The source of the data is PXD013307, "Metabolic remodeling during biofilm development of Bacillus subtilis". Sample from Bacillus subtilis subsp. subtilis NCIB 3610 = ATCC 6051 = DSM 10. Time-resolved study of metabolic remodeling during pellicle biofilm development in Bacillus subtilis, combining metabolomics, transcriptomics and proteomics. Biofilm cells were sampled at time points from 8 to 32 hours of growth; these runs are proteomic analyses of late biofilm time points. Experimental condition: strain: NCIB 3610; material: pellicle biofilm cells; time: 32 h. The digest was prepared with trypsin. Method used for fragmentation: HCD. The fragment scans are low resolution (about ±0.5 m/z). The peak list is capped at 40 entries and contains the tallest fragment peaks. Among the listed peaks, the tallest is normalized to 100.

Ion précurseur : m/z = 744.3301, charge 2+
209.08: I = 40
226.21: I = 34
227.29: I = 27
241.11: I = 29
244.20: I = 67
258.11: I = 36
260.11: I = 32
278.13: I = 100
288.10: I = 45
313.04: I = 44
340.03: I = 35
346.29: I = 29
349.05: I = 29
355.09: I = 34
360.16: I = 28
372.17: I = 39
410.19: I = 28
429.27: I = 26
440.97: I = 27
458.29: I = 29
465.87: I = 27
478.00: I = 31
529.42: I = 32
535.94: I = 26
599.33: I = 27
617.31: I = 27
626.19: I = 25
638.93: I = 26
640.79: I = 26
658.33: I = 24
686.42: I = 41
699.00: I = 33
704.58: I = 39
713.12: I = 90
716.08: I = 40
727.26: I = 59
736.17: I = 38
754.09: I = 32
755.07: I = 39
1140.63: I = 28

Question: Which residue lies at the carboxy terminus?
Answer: Residue: lysine (K).

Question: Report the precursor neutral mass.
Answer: It comes to 1486.646 Da, via (m/z − 1.00728) × 2.

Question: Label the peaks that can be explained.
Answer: 278.13 = y2 +MK; 349.05 = y3 +A; 478.00 = y4 +E; 754.09 = y6 +FE; 372.17 = b3 +KNE; 260.11 = y2-H2O; 355.09 = b3-NH3; 716.08 = b6-H2O; 458.29 = a4

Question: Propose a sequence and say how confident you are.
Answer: KNENM(ox)TFEEAMK, probability 99%

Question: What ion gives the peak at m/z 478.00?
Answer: The peak at m/z 478.00 is assigned to y4, which represents the last 4 residues (EAMK), charge 1+.